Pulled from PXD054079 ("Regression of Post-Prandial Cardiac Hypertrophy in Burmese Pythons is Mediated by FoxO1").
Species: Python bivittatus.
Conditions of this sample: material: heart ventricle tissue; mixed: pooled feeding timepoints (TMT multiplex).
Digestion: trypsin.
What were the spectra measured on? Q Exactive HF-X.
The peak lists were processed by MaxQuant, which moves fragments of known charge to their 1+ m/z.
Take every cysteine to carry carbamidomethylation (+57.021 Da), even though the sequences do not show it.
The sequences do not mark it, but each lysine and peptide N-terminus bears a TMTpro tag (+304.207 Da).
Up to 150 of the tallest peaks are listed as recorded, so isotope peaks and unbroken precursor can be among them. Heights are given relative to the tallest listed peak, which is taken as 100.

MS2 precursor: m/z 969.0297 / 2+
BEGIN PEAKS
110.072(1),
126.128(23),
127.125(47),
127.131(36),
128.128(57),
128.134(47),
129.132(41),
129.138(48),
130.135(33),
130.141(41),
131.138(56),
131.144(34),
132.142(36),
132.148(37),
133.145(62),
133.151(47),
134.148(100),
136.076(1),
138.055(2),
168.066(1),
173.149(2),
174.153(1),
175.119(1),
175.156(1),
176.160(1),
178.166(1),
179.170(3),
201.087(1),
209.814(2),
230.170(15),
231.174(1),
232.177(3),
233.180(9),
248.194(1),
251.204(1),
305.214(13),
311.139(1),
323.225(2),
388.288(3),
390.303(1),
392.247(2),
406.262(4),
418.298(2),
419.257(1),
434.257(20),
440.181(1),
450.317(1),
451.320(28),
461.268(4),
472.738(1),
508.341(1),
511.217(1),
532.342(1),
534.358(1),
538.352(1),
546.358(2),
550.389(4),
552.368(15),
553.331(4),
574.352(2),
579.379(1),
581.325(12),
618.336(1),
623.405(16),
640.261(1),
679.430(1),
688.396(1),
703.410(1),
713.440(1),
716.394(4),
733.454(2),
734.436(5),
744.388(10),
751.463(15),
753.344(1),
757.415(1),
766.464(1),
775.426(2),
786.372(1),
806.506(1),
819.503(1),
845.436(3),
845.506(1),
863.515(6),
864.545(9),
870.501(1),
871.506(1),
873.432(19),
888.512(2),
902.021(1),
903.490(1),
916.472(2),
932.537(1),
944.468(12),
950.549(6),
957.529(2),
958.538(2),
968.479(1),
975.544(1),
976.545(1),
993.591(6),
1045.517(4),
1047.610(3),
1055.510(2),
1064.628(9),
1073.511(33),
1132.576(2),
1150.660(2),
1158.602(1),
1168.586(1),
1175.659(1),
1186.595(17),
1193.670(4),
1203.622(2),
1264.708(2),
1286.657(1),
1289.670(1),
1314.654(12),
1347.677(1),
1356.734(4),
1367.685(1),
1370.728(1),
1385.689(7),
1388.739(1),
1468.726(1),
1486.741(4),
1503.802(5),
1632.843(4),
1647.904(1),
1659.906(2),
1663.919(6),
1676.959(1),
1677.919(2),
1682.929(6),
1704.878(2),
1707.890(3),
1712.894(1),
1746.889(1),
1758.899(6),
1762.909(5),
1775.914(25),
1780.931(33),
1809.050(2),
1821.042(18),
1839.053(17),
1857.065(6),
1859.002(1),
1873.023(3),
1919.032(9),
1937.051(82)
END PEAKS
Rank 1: EFYEAEIQATK [99%]
Mods: only the fixed ones; Chemical formula: C76[13C]14H139N15[15N]4O27; Mass error: +0.5 ppm; Neutral mass: 1936.045 Da
Matched peaks: {"451.32": "y1 +K", "552.37": "y2 +T", "623.41": "y3 +A", "751.46": "y4 +Q", "864.55": "y5 +I", "993.59": "y6 +E", "1064.63": "y7 +A", "1193.67": "y8 +E", "1356.73": "y9 +Y", "1503.80": "y10 +F", "434.26": "b1 +E", "581.33": "b2 +F", "744.39": "b3 +Y", "873.43": "b4 +E", "944.47": "b5 +A", "1073.51": "b6 +E", "1186.60": "b7 +I", "1314.65": "b8 +Q", "1385.69": "b9 +A", "1486.74": "b10 +T", "534.36": "y2-H2O", "733.45": "y4-H2O", "734.44": "y4-NH3", "1047.61": "y7-NH3", "1175.66": "y8-H2O", "1055.51": "b6-H2O", "1168.59": "b7-H2O", "1367.69": "b9-H2O", "1468.73": "b10-H2O", "406.26": "a1", "553.33": "a2", "716.39": "a3", "845.44": "a4", "916.47": "a5", "1045.52": "a6", "1158.60": "a7", "1286.66": "a8", "1937.05": "p", "201.09": "EA internal", "311.14": "FY internal", "440.18": "FYE internal", "511.22": "FYEA internal", "136.08": "imm(Y)", "305.21": "tag ion", "126.13": "reporter", "127.13": "reporter", "127.13": "reporter", "128.13": "reporter", "128.13": "reporter", "129.13": "reporter", "129.14": "reporter", "130.14": "reporter", "130.14": "reporter", "131.14": "reporter", "131.14": "reporter", "132.14": "reporter", "132.15": "reporter", "133.15": "reporter", "133.15": "reporter", "134.15": "reporter"}